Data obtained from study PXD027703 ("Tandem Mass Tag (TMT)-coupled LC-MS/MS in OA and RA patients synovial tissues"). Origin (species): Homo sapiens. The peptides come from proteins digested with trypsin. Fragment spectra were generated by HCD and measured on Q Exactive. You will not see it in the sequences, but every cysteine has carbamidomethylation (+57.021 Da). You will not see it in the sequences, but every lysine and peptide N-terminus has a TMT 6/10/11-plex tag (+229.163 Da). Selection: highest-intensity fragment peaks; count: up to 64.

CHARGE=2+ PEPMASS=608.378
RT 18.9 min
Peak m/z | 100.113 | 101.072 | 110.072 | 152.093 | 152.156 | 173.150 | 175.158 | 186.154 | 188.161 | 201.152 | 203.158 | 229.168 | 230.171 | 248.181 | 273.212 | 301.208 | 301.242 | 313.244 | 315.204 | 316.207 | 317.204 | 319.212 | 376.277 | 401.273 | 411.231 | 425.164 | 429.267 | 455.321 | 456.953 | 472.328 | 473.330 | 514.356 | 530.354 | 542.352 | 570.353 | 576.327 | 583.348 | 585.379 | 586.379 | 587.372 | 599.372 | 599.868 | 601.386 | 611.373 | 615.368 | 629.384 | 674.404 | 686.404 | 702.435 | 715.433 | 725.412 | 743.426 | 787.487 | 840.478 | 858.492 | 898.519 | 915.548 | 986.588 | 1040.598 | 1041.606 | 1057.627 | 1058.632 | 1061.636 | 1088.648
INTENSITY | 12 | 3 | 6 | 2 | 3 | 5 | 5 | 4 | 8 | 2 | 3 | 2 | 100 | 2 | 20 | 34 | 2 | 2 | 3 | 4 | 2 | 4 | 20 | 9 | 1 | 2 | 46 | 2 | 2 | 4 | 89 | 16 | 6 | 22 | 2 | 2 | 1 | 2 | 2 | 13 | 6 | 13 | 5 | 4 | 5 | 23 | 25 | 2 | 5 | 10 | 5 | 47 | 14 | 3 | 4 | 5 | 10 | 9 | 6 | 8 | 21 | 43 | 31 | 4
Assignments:
mz,ion
230.171,tag ion
473.330,y2
743.426,b5
429.267,b2
301.208,b1
674.404,y4
629.384,b4
542.352,b3
273.212,a1
376.277,y1
514.356,a3
787.487,y5
587.372,y3
599.868,parent-NH3^2
715.433,a5
915.548,y6
401.273,a2
599.372,parent-H2O^2
601.386,a4
725.412,b5-H2O
898.519,y6-NH3
611.373,b4-H2O
840.478,b6
101.072,immonium Q
455.321,y2-H2O
Peptide call: AQLSNPK
Confidence: high, 99%
Elemental formula: C48[13C]8H96N12[15N]2O15
Theoretical neutral mass: 1214.7389 Da
Bonds covered: 6 of 6
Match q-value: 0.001
Taxon: Homo sapiens
Neutral mass: 1214.741 Da
Termini: one end was not made by the enzyme